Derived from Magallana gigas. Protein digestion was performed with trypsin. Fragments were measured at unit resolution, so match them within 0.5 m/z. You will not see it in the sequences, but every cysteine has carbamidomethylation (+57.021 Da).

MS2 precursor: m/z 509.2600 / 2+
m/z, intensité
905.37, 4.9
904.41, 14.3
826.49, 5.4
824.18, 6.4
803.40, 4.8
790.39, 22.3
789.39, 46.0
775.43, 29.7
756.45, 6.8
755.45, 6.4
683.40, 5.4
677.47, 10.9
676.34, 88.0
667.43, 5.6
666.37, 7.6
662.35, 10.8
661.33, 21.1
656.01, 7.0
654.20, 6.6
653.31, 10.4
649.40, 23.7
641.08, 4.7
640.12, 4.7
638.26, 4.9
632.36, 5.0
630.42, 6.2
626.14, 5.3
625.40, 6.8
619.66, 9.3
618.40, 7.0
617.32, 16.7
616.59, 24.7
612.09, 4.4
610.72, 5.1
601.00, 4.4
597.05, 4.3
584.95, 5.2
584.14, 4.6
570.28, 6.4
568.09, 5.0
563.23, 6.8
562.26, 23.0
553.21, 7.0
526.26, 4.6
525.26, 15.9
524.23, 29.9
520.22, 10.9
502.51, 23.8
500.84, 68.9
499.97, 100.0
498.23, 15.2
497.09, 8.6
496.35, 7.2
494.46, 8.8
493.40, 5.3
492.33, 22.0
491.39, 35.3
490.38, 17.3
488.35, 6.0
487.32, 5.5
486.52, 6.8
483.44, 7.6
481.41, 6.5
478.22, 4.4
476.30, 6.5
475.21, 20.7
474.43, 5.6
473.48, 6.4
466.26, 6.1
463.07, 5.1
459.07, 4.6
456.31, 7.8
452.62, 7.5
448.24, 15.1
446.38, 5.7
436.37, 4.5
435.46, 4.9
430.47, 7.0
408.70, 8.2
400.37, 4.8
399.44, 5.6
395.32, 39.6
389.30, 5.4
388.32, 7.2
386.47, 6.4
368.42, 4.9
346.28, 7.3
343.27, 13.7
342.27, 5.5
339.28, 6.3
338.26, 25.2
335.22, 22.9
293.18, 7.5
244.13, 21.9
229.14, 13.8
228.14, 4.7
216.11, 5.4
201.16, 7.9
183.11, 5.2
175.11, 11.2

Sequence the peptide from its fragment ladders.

Neutral precursor mass: 1016.505 Da, from m/z 509.2600 at charge 2+.

y ladder as read from the C-terminus, with water plus a proton (19.018) as the base:
y1 175.11: +156.09 = R
y2 335.22: +160.11 = C(+57.02)
y3 448.24: +113.02 = L/I
y4 562.26: +114.02 = N
y5 676.34: +114.08 = N
y6 789.39: +113.05 = L/I
y7 904.41: +115.02 = D
Difference between MH+ and the last y ion: 113.10 = L/I

b-ion series, N-terminus onward, starting at 1.007 (a proton):
b2 229.14: +228.13 = a mass that would fit D + L/I, or E + V, or M + P, or N + N
b3 342.27: +113.13 = L/I
b4 456.31: +114.04 = N
b5 570.28: +113.97 = N
b6 683.40: +113.12 = L/I
Delta mass, final b ion to full peptide (MH+ minus water): 316.10 = a mass that would fit C(+57.02) + R

The sequence assigned to this spectrum is IDLNNLCR, and its computed mass is 1016.507 Da. Caveat: nothing in these steps tells L from I.

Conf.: high, 99%
Assigned peaks:
y1: 175.11
y2: 335.22
y3: 448.24
y4: 562.26
y5: 676.34
y6: 789.39
y6^2: 395.32
y7: 904.41
b2: 229.14
b3: 342.27
b4: 456.31
b5: 570.28
b6: 683.40
b5-NH3: 553.21
b6-NH3: 666.37
a2: 201.16
parent-H2O^2: 499.97
y4 isotope: 563.23
y5 isotope: 677.47
y6 isotope: 790.39
y7 isotope: 905.37